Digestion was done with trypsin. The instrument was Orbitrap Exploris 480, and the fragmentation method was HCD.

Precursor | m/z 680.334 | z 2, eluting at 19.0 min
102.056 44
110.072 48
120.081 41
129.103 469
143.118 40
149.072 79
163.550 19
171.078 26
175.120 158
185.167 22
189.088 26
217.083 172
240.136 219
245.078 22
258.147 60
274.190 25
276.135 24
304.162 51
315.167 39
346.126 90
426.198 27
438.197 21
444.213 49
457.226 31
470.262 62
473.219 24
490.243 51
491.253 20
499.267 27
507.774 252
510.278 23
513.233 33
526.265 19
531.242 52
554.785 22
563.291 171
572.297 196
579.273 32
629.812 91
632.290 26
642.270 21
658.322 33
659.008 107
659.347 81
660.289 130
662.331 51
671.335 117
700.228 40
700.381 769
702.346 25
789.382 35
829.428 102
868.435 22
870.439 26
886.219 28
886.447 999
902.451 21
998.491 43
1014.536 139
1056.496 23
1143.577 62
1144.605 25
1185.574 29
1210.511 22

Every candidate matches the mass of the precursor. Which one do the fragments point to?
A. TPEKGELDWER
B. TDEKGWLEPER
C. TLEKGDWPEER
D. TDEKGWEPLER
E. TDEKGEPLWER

It is E, TDEKGEPLWER. Matching b and y ions: 5 for A, 13 for B, 4 for C, 13 for D and 16 for E.

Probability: 0.99
Peak labels:
- y1, 175.120
- y2, 304.162
- y3, 490.243
- y5, 700.381
- y6, 829.428
- y7, 886.447
- y8, 1014.536
- y8^2, 507.774
- y9, 1143.577
- y9^2, 572.297
- y10^2, 629.812
- b2, 217.083
- b3, 346.126
- b5, 531.242
- b6, 660.289
- b9, 1056.496
- y3-NH3, 473.219
- y7-H2O, 868.435
- y8-NH3^2, 499.267
- y9-H2O^2, 563.291
- b5-H2O, 513.233
- b6-H2O, 642.270
- a2, 189.088
- a6, 632.290
- p-H2O^2, 671.335
- int(EK-H2O), 240.136
- int(DE), 245.078
- int(EK), 258.147
- int(EKG), 315.167
- int(EKGE), 444.213
- int(EPLW), 526.265
- Imm-E, 102.056